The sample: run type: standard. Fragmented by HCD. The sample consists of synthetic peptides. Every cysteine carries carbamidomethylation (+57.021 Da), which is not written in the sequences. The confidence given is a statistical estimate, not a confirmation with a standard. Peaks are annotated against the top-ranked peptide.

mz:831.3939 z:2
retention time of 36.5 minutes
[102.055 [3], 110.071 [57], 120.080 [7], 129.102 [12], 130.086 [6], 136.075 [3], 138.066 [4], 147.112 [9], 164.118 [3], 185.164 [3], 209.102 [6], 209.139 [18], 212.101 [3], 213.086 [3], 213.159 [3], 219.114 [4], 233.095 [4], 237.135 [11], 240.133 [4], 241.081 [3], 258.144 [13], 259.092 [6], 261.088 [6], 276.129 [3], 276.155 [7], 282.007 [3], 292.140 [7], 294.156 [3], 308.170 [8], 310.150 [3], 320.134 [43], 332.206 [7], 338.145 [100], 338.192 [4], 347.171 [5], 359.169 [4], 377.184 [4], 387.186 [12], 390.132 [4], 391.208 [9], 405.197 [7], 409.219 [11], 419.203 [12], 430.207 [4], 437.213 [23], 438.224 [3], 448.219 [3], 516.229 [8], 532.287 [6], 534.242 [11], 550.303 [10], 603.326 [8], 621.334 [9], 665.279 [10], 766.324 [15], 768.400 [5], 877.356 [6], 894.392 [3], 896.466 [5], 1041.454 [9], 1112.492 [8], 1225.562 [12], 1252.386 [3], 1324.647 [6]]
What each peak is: 338.145 b3 | 110.071 imm H | 320.134 b3-H2O | 437.213 b4 | 209.139 internal HV-CO | 766.324 y6 | 258.144 y2-H2O | 419.203 b4-H2O | 1225.562 y10 | 387.186 y3-H2O | 129.102 y1-H2O | 237.135 internal HV | 534.242 y4 | 409.219 a4 | 665.279 y5 | 550.303 b5 | 1041.454 y8 | 621.334 b6 | 147.112 y1 | 516.229 y4-H2O | 308.170 internal AHV | 603.326 b6-H2O | 1112.492 y9 | 120.080 imm F | 405.197 y3 | 276.155 y2 | 259.092 internal EE | 130.086 y1-NH3 | 261.088 internal ME | 532.287 b5-H2O | 209.102 internal AH | 1324.647 y11 | 877.356 y7-NH3 | 347.171 internal AFQ | 896.466 b8 | 768.400 b7 | 233.095 internal TM | 219.114 internal AF | 390.132 internal MEE | 359.169 internal FQT-H2O | 377.184 internal FQT | 241.081 internal EE-H2O | 448.219 internal AFQT | 310.150 a3 | 102.055 a1 | 213.159 internal VL | 894.392 y7 | 185.164 internal VL-CO
Best match: EAHVLAFQTMEEEK
Reliability: near certain
Modifications: none | Chemical formula: C72H112N18O25S | Calculated mass: 1660.7767 Da | Matched intensity: 89% | Bonds covered: 11 of 13